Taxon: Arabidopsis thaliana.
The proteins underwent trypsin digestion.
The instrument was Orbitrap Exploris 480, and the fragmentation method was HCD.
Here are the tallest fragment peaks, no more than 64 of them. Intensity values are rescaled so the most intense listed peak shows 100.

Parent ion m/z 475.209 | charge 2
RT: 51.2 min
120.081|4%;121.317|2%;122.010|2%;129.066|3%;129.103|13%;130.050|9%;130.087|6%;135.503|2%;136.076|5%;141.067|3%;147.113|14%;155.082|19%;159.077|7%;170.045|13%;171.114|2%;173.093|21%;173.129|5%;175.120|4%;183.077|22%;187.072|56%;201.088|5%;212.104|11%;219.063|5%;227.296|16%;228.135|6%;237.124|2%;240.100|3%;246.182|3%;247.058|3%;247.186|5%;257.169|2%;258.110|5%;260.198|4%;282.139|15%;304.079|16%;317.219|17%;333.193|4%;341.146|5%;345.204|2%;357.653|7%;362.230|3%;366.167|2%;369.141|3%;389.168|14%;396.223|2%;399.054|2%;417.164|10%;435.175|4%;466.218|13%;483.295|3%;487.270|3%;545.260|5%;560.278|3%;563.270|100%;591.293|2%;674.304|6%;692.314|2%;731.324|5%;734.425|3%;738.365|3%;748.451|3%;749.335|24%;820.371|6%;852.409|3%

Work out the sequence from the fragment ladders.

Precursor m/z 475.209 at 2+ works out to 948.403 Da neutral mass.

Reading from the C-terminal end, the y series starts at water plus a proton (19.018):
y1 147.113: +128.095 = K
y2 260.198: +113.085 = L/I
y3 317.219: +57.021 = G
y4 466.218: +148.999 = C(+45.99)
y5 563.270: +97.052 = P
y6 692.314: +129.044 = E
y7 749.335: +57.021 = G
y8 820.371: +71.036 = A
Remaining mass between the last y ion and MH+: 129.04 = E

b ladder, starting at 1.007 for a proton, read from the N-terminus:
b2 201.088: +200.081 = a mass that would fit A + E
b3 258.110: +57.022 = G

Match: EAGEPC(+45.99)GLK, calculated mass 948.404 Da. Caveat: nothing in these steps tells L from I.

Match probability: 0.99
Annotated peaks:
| m/z | ion |
|---|---|
| 147.11 | y1+ |
| 260.20 | y2+ |
| 317.22 | y3+ |
| 466.22 | y4+ |
| 563.27 | y5+ |
| 282.14 | y5++ |
| 692.31 | y6+ |
| 749.34 | y7+ |
| 820.37 | y8+ |
| 201.09 | b2+ |
| 258.11 | b3+ |
| 129.10 | y1-H2O+ |
| 130.09 | y1-NH3+ |
| 674.30 | y6-H2O+ |
| 731.32 | y7-H2O+ |
| 366.17 | y7-H2O++ |
| 183.08 | b2-H2O+ |
| 240.10 | b3-H2O+ |
| 369.14 | b4-H2O+ |
| 173.09 | a2+ |
| 129.07 | internal AG |
| 159.08 | internal GE-CO |
| 171.11 | internal GL |
| 187.07 | internal GE |
| 219.06 | internal PC(+45.99)-CO |
| 247.06 | internal PC(+45.99) |
| 304.08 | internal PC(+45.99)G |
| 417.16 | internal PC(+45.99)GL |